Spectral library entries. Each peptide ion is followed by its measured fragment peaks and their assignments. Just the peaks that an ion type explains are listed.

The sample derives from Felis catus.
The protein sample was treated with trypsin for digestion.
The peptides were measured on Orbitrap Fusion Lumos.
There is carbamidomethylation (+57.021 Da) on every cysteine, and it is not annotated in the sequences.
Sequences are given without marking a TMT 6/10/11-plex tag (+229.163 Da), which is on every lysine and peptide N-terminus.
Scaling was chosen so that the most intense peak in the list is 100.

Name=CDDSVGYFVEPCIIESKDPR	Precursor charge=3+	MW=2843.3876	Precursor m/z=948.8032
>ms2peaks
  120.08  7 = F immonium
  136.08  8 = Y immonium
  158.09  1 = y1-NH3+
  175.12  12 = y1+
  230.17  9 = tag ion
  254.16  3 = y2-H2O+
  255.14  4 = y2-NH3+
  258.09  3 = internal PC
  272.17  100 = y2+
  368.16  2 = internal GYF
  387.13  2 = internal EPC
  390.20  2 = b1+
  505.23  4 = b2+
  560.32  5 = internal SKD
  620.25  15 = b3+
  689.37  2 = internal ESKD
  707.29  10 = b4+
  722.40  5 = y10++
  806.36  6 = b5+
  863.38  20 = b6+
  998.44  4 = a7+
  1026.44  21 = b7+
  1073.61  2 = y7+
  1173.50  10 = b8+
  1272.57  7 = b9+
  1278.61  3 = b18-NH3++
  1287.12  15 = b18++
  1287.62  29 = b18++ isotope
  1401.62  6 = b10+
  1443.78  7 = y10+
//
Assignment confidence: 99%